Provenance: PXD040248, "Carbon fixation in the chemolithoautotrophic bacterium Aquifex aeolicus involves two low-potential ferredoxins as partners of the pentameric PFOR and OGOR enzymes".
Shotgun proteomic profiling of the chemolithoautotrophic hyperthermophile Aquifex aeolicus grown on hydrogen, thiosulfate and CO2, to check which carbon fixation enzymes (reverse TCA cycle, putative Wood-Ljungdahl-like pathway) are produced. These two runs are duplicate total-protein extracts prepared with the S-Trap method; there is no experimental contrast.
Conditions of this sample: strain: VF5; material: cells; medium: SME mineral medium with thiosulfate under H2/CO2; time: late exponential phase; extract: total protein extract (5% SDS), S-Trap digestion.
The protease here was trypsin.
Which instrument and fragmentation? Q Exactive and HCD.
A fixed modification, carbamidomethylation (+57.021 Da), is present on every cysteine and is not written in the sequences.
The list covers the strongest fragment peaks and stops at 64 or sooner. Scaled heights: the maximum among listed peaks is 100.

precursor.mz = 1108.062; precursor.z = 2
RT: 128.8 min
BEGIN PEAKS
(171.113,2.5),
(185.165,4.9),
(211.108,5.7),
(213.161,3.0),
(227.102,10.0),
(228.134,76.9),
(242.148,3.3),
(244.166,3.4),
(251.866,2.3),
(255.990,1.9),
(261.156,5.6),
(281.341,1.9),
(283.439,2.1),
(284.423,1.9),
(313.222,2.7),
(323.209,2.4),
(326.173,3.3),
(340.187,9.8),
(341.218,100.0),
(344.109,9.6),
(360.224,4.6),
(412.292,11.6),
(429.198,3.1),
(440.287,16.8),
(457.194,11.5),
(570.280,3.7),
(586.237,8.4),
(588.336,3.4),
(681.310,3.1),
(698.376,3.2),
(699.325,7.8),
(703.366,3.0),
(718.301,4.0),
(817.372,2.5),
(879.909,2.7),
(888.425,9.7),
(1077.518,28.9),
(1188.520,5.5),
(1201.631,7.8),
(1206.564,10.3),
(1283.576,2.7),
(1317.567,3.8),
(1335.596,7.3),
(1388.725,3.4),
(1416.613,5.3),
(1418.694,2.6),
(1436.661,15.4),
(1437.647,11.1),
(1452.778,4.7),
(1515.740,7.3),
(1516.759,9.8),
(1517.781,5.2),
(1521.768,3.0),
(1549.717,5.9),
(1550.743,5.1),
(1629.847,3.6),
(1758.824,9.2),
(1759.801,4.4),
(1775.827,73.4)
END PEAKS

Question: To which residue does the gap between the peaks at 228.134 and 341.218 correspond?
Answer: Gap: 113.084 | Match: leucine or isoleucine (L/I) | Residue mass: 113.084

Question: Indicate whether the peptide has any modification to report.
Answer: No.

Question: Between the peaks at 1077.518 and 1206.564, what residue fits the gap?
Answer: Difference 129.046, in line with glutamate (E) (residue mass 129.043).

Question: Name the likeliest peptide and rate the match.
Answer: VQLVPEITEEPNYDEVVNK - confident, 99%

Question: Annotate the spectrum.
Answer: internal-LV-CO (185.165), b2-NH3+ (211.108), internal-LV (213.161), internal-PE (227.102), b2+ (228.134), internal-QL (242.148), y2+ (261.156), a3+ (313.222), b3-H2O+ (323.209), internal-VPE (326.173), internal-PEI (340.187), b3+ (341.218), y3+ (360.224), a4+ (412.292), b4+ (440.287), internal-TEEP (457.194), internal-PEITE (570.280), y5+ (588.336), internal-PEITEE (699.325), y6+ (703.366), internal-PNYDEV (718.301), y15-NH3++ (879.909), y15++ (888.425), y9+ (1077.518), y10+ (1206.564), y11+ (1335.596), y12+ (1436.661), y15-NH3+ (1758.824), y15+ (1775.827)

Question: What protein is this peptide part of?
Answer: Thiol peroxidase (tpx, O66780), residues 146 to 164.